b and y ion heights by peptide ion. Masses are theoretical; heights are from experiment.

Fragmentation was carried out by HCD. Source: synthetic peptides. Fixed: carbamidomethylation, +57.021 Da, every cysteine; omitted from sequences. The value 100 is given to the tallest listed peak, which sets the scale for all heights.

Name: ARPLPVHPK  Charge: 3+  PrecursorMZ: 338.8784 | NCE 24
147.113 77 y1
191.116 10 y3²⁺
228.146 17 b2
244.166 47 y2
268.171 30 b5²⁺
289.176 20 y5²⁺
325.198 11 b3
381.224 29 y3
386.235 6 b7²⁺
438.282 100 b4
480.293 22 y4
577.346 49 y5
634.404 32 b6

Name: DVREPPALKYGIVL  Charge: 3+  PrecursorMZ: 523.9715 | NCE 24
132.102 76 y1
215.103 2 b2
231.170 23 y2
299.153 4 b5²⁺
347.680 6 b6²⁺
371.204 8 b3
383.198 6 b7²⁺
403.263 2 y7²⁺
439.740 1 b8²⁺
487.308 1 y9²⁺
500.246 18 b4
503.788 1 b9²⁺
535.834 2 y10²⁺
564.339 1 y5
585.319 3 b10²⁺
597.299 9 b5
613.830 14 b11²⁺
670.372 88 b12²⁺
678.406 2 y12²⁺
692.434 6 y6
694.352 1 b6
719.906 100 b13²⁺
765.389 18 b7
805.518 6 y7
876.555 4 y8
878.473 42 b8
973.608 1 y9
1006.568 3 b9

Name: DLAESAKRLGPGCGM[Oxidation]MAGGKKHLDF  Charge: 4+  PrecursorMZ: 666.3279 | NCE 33
166.086 20 y1
229.118 100 b2
281.113 16 y2
300.155 26 b3
394.197 2 y3
422.737 2 y7²⁺
429.198 6 b4
436.235 1 b8²⁺
451.248 8 y8²⁺
471.570 2 b14³⁺
486.767 6 y9²⁺
516.230 1 b5
520.582 2 b15³⁺
521.288 2 b10²⁺
531.256 17 y4
552.287 6 y10²⁺
598.325 1 b12²⁺
625.805 5 y11²⁺
659.351 7 y5
692.682 5 y19³⁺
706.851 16 b14²⁺
711.352 2 b21³⁺
716.361 5 y20³⁺
745.371 19 y21³⁺
757.038 10 b22³⁺
762.841 2 y14²⁺
780.369 12 b15²⁺
787.446 2 y6
788.385 15 y22³⁺
794.733 3 b23³⁺
811.368 4 y15²⁺
812.064 30 y23³⁺
839.879 2 y16²⁺
845.889 4 b16²⁺
896.421 2 y17²⁺
901.489 21 y8
972.526 10 y9
1103.567 4 y10

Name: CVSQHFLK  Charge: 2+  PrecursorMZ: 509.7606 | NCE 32
147.113 39 y1
260.106 24 b2
260.197 16 y2
380.211 6 y6²⁺
407.265 18 y3
544.324 27 y4
612.256 10 b5
759.415 100 y6
858.483 16 y7

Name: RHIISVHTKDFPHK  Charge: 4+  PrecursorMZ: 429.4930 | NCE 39
147.113 36 y1
147.587 26 b2²⁺
284.172 31 y2
294.167 100 b2
381.224 28 y3
407.251 45 b3
472.775 3 b8²⁺
520.335 4 b4
528.293 13 y4
598.315 3 y10²⁺
607.367 15 b5
643.320 12 y5
706.436 13 b6
771.415 3 y6
872.462 9 y7

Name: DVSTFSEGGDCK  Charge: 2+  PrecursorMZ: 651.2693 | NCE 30
147.113 56 y1
215.103 84 b2
302.135 19 b3
307.143 52 y2
479.192 12 y4
536.213 61 y5
544.222 12 y10²⁺
665.256 35 y6
752.288 98 y7
899.356 81 y8
1000.404 32 y9
1087.436 100 y10